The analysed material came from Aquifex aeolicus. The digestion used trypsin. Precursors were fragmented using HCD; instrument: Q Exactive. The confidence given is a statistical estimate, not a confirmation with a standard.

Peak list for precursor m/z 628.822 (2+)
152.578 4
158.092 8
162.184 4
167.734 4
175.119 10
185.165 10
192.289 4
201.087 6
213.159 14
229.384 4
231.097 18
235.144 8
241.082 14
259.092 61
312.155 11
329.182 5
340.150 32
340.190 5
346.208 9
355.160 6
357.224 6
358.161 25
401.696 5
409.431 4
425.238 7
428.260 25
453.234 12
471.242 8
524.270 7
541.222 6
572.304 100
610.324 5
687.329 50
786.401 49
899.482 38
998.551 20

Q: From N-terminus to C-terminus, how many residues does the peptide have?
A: 11 residues long.

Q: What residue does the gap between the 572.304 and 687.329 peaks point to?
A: The gap comes to 115.025. The residue that fits is aspartate (D), residue mass 115.027.

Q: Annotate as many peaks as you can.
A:
ion	m/z
y3	346.208
y5	572.304
y6	687.329
y7	786.401
y8	899.482
y9	998.551
b2	259.092
b3	358.161
b4	471.242
y3-NH3	329.182
b2-H2O	241.082
b3-H2O	340.150
b4-H2O	453.234
a2	231.097
internal VL-CO	185.165
internal VL	213.159
internal VDP	312.155
internal PEQ	355.160
internal LVDP	425.238

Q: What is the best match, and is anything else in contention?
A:
1. EEVLVDPEQAK, 0.99

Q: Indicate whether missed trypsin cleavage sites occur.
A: None.